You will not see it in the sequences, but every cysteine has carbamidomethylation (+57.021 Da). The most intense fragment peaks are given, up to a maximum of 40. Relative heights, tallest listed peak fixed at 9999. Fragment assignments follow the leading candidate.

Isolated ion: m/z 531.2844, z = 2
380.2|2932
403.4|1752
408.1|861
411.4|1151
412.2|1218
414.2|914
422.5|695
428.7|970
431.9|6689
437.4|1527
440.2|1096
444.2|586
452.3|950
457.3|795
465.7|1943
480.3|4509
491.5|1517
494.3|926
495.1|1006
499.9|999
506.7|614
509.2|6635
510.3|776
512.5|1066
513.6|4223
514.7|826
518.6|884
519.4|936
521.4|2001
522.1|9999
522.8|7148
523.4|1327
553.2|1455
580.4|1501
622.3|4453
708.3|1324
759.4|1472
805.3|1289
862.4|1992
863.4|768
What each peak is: y(6) 2+ = 380.2 | y(3) = 408.1 | y(7) 2+ = 437.4 | b(4) = 440.2 | y(8) 2+ = 465.7 | y(4) = 509.2 | y(4) M+1 = 510.3 | precursor-H2O 2+ = 522.1 | b(5) = 553.2 | y(5) = 622.3 | y(6) = 759.4
Top candidate: MGNHLTNLR[Label:13C(6)]
Estimated confidence: near certain
Modified residues: a heavy SILAC label on R9
Formula: C37[13C]6H74N16O13S
Calculated mass: 1060.5543 Da
Explained intensity: 40%
Observed mass: 1060.554 Da
Order taken from the database: N7-R9

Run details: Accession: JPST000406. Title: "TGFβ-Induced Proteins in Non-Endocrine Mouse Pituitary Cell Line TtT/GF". The material is from Mus musculus. Conditions of this sample: strain: TtT/GF; material: cultured cells; silac mix: vehicle (light) and TGFβ (heavy); fraction: fraction 24. The digestion used trypsin. MS instrument: LTQ Orbitrap. Fragment tolerance: 0.5 m/z.